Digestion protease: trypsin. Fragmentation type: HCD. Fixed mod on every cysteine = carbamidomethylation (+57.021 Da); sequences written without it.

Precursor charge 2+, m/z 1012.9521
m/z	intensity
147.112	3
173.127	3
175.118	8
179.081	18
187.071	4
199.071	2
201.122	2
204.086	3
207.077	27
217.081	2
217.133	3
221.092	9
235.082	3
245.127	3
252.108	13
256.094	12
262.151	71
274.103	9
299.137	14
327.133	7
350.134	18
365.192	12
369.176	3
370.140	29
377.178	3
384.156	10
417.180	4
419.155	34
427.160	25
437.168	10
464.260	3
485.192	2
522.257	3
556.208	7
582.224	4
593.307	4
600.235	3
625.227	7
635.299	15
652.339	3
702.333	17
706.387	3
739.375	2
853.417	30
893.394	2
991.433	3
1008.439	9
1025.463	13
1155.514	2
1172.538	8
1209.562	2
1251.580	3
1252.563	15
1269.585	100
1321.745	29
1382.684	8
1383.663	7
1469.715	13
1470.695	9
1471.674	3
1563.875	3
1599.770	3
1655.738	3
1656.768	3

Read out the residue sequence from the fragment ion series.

The precursor at m/z 1012.9521, charge 2+, has a neutral mass of 2023.890 Da.

y series, read from the C-terminus, beginning at water plus a proton (19.018):
y1 175.118: +156.100 = R
y2 262.151: +87.033 = S
y3 377.178: +115.027 = D
y5 652.339: +275.161 = possibly F + K
y6 739.375: +87.036 = S
y7 853.417: +114.042 = N
y9 1025.463: +172.046 = possibly D + G
y10 1172.538: +147.075 = F
y11 1269.585: +97.047 = P
y12 1382.684: +113.099 = L/I
y13 1469.715: +87.031 = S
From the last y ion to the whole peptide (MH+): 555.18 = a gap, not read here

b-ion series, N-terminus onward, starting at 1.007 (a proton):
b1 207.077: +206.070 = Y with the terminal +43.01
b2 370.140: +163.063 = Y
b3 427.160: +57.020 = G
b4 556.208: +129.048 = E

Partial sequence: [Carbamyl]-YYGESLPF<gap 172.046>NS<gap 275.161>DSR. L = Leu or Ile.

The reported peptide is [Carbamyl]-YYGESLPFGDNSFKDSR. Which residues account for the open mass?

GD accounts for the 172.046 gap (calc. 172.048).
FK accounts for the 275.161 gap (calc. 275.163).
Calculated mass 2023.891 Da; observed 2023.890 Da.

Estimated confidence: 99%
Annotation: y11 = 1269.585, y2 = 262.151, y7 = 853.417, b2 = 370.140, b1 = 207.077, b3 = 427.160, a1 = 179.081, YGE internal = 350.134, y11-17 = 1252.563, y11^2+ = 635.299, y13 = 1469.715, y9 = 1025.463, GES-18 internal = 256.094, YGES internal = 437.168, YG internal = 221.092, GES internal = 274.103, y9-17 = 1008.439, y12 = 1382.684, y1 = 175.118, y10 = 1172.538, b5-18 = 625.227, b4 = 556.208, GE internal = 187.071, PFGD internal = 417.180, y3 = 377.178, y11-18 = 1251.580, SL-28 internal = 173.127, y2-17 = 245.127, y5 = 652.339, y6 = 739.375, ES internal = 217.081, SL internal = 201.122, y10-17 = 1155.514, ES-18 internal = 199.071